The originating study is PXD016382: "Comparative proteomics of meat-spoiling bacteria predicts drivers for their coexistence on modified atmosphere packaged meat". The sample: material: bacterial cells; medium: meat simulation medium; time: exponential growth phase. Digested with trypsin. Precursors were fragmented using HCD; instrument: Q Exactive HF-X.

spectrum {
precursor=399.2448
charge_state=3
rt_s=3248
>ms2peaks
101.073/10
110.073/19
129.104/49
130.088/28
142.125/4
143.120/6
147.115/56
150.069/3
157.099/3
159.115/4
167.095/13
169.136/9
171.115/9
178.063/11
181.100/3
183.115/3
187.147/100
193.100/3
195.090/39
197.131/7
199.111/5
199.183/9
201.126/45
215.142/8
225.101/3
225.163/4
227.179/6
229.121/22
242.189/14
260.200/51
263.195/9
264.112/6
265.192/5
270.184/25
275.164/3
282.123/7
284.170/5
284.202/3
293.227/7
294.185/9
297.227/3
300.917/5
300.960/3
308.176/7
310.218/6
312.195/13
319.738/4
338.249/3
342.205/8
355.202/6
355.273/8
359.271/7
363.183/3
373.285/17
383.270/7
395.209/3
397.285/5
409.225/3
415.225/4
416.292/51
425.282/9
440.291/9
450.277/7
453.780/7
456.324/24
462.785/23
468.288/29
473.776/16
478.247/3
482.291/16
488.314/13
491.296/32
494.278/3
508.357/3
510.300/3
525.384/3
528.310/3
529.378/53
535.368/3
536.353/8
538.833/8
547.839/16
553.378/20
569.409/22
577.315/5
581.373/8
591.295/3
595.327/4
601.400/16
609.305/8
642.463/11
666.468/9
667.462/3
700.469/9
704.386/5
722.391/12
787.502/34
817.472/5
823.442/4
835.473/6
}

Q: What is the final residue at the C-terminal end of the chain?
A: K, that is, lysine.

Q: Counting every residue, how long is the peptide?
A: 11 residues long.

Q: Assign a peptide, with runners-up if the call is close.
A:
* TLGHSVLDLLK | 0.99

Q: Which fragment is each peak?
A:
110.073 → imm(H)
129.104 → y1-H2O
130.088 → y1-NH3
147.115 → y1
187.147 → y3++
197.131 → b2-H2O
215.142 → b2
260.200 → y2
264.112 → GHS-H2O internal
282.123 → GHS internal
308.176 → LGH internal
342.205 → LDL internal
355.273 → y3-H2O
373.285 → y3
395.209 → LGHS internal
409.225 → b4
415.225 → SVLD internal
453.780 → y8-H2O++
462.785 → y8++
478.247 → b5-H2O
482.291 → y9-H2O++
488.314 → y4
491.296 → y9++
538.833 → y10-H2O++
547.839 → y10++
577.315 → b6-H2O
595.327 → b6
601.400 → y5
700.469 → y6
787.502 → y7
823.442 → b8
Further peaks fit a co-eluting peptide: IKPTLILGVLK, 3+, precursor 398.95. Ions: b2 242.189, y3 359.271, y4 416.292, b4 440.291, y5 529.378, b5 553.378, y6 642.463, b6 666.468